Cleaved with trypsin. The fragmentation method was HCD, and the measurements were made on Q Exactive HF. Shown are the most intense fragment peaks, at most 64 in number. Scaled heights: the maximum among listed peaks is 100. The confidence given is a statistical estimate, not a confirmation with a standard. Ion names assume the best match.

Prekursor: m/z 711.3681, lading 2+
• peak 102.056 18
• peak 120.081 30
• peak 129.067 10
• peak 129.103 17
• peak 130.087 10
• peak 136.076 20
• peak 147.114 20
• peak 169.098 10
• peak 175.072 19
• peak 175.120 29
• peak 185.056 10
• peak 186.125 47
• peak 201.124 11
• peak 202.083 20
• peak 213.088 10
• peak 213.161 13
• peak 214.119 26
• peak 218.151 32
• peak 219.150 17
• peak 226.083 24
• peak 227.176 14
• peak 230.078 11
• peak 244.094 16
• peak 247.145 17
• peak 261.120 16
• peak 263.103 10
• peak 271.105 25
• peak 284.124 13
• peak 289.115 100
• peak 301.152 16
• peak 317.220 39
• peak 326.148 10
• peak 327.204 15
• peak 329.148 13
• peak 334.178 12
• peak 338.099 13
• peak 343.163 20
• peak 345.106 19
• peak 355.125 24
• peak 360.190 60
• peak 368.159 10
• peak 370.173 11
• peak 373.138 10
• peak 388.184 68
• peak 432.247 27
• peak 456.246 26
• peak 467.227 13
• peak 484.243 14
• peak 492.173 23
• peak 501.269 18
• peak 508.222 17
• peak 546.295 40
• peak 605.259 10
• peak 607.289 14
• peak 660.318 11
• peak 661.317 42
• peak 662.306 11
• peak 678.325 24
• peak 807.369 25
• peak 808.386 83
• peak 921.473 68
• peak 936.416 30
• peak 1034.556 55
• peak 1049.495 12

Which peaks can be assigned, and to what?
147.114: y1 | 218.151: y2 | 317.220: y3 | 432.247: y4 | 546.295: y5 | 661.317: y6 | 808.386: y7 | 921.473: y8 | 1034.556: y9 | 175.072: b2 | 289.115: b3 | 388.184: b4 | 501.269: b5 | 129.103: y1-H2O | 130.087: y1-NH3 | 201.124: y2-NH3 | 271.105: b3-H2O | 370.173: b4-H2O | 484.243: b5-NH3 | 261.120: a3 | 360.190: a4 | 186.125: int NV-CO | 202.083: int SN | 213.161: int VL | 214.119: int NV | 227.176: int LI | 230.078: int DN | 263.103: int FD | 301.152: int SNV | 327.204: int NVL | 329.148: int NDV | 345.106: int DND | 492.173: int FDND | 120.081: Imm-F

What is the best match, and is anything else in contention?
SSNVLIFDNDVAK
Probability correct: 0.99

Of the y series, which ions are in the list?
y1, y2, y3, y4, y5, y6, y7, y8 and y9.